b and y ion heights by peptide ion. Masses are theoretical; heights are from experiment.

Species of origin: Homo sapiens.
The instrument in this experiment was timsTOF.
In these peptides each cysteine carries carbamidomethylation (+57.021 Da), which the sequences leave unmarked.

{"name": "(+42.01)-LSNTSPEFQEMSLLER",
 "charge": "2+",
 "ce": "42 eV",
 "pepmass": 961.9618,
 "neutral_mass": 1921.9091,
 "peak_list": {"1465.70": [25, "y12"], "1378.67": [43, "y11"], "1306.56": [34, "b11"], "1281.61": [22, "y10"], "1175.52": [40, "b10"], "1152.57": [73, "y9"], "1046.48": [19, "b9"], "1005.50": [49, "y8"], "918.42": [29, "b8"], "877.44": [58, "y7"], "771.35": [47, "b7"], "748.40": [39, "y6"], "617.36": [100, "y5"], "545.26": [93, "b5"], "458.22": [46, "b4"], "417.25": [48, "y3"], "357.18": [24, "b3"], "243.13": [31, "b2"]}}

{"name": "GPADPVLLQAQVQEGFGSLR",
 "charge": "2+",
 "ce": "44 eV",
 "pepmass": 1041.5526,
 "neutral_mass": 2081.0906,
 "peak_list": {"1650.85": [44, "b16"], "1545.84": [74, "y14"], "1446.76": [58, "b14"], "1319.67": [50, "y12"], "1191.61": [73, "y11"], "1189.66": [41, "b12"], "1120.57": [36, "y10"], "1090.59": [72, "b11"], "992.52": [82, "y9"], "962.53": [38, "b10"], "893.45": [55, "y8"], "891.49": [34, "b9"], "765.39": [52, "y7"], "763.43": [75, "b8"], "650.35": [54, "b7"], "636.35": [54, "y6"], "579.32": [46, "y5"], "537.27": [57, "b6"], "438.20": [80, "b5"], "432.26": [73, "y4"], "341.15": [100, "b4"]}}

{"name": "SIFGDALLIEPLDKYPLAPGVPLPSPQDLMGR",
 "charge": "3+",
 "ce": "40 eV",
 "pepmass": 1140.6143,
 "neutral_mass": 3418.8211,
 "peak_list": {"1675.89": [26, "b15"], "1536.83": [15, "y29(2+)"], "1463.77": [27, "y14"], "1358.74": [36, "y25(2+)"], "1302.72": [38, "b25(2+)"], "1302.20": [72, "y24(2+)"], "1245.66": [33, "y23(2+)"], "1210.68": [41, "b23(2+)"], "1210.62": [100, "y11"], "1156.62": [19, "b11"], "1113.57": [17, "y10"], "1105.61": [86, "b21(2+)"], "1059.57": [27, "b10"], "1056.07": [20, "b20(2+)"], "1000.49": [26, "y9"], "979.04": [35, "b18(2+)"], "943.52": [60, "b17(2+)"], "930.53": [30, "b9"], "872.97": [50, "y17(2+)"], "838.45": [46, "b15(2+)"], "817.45": [24, "b8"], "816.40": [43, "y7"], "767.91": [31, "y15(2+)"], "732.39": [45, "y14(2+)"], "704.36": [30, "b7"], "605.82": [30, "y11(2+)"], "520.24": [15, "b5"], "500.75": [61, "y9(2+)"]}}

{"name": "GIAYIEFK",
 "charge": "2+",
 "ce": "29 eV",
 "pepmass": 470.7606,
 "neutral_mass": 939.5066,
 "peak_list": {"883.49": [2, "y7"], "794.41": [2, "b7"], "770.41": [100, "y6"], "699.37": [32, "y5"], "647.34": [1, "b6"], "536.31": [33, "y4"], "518.30": [2, "b5"], "423.22": [25, "y3"], "405.21": [15, "b4"], "294.18": [23, "y2"], "242.15": [2, "b3"]}}